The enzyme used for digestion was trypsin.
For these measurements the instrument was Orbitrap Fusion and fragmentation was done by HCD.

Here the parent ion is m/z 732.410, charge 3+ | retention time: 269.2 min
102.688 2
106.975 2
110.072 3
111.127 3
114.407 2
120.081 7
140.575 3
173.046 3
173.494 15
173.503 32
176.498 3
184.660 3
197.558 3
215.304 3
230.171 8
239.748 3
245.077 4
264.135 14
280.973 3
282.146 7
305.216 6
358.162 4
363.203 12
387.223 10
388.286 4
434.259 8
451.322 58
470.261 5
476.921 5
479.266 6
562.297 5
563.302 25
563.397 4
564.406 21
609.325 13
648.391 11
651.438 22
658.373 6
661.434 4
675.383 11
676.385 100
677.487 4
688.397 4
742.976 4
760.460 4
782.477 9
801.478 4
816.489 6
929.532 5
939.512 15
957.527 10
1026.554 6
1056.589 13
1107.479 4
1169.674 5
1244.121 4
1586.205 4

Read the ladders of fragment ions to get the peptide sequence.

The 3+ precursor at m/z 732.410 corresponds to a neutral mass of 2194.208 Da.

From the C-terminus, the y series, with water plus one proton (19.018) as its origin:
y1 451.322: +432.304 = K(+304.21)
y2 564.406: +113.084 = L/I
y3 651.438: +87.032 = S
y4 782.477: +131.039 = M
y6 1026.554: +244.077 = a gap that may be D + E, or M(+15.99) + P (this step gives no order)
Interval from the last y ion to the full peptide (MH+): 1168.66 = residues left unassigned

Beginning at a proton (1.007), read the b ions from the N-terminus:
b1 434.259: +433.252 = E with the terminal +304.21
b2 563.302: +129.043 = E
b3 676.385: +113.083 = L/I
b? 957.527: +281.142 = residues left unassigned
b? 1056.589: +99.062 = V
b? 1169.674: +113.085 = L/I

What the steps support is [TMTpro]-EEL[281.142]VL[244.077]MSLK[TMTpro]; they leave the rest open. L = Leu or Ile.

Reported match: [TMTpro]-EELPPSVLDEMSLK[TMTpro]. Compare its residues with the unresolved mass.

The gap of 281.142 is PPS, calculated 281.138.
The gap of 244.077 is DE, calculated 244.070.
Calculated mass 2194.205 Da; observed 2194.208 Da.

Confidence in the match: 0.99
Peak identities: 245.077 -> int(DE); 264.135 -> int(PPS-H2O); 282.146 -> int(PPS); 305.216 -> tag ion; 358.162 -> int(LDE); 434.259 -> b1; 451.322 -> y1; 563.302 -> b2; 564.406 -> y2; 609.325 -> int(PPSVLD); 648.391 -> a3; 651.438 -> y3; 658.373 -> b3-H2O; 676.385 -> b3; 782.477 -> y4; 929.532 -> a6; 939.512 -> b6-H2O; 957.527 -> b6; 1026.554 -> y6; 1056.589 -> b7; 1169.674 -> b8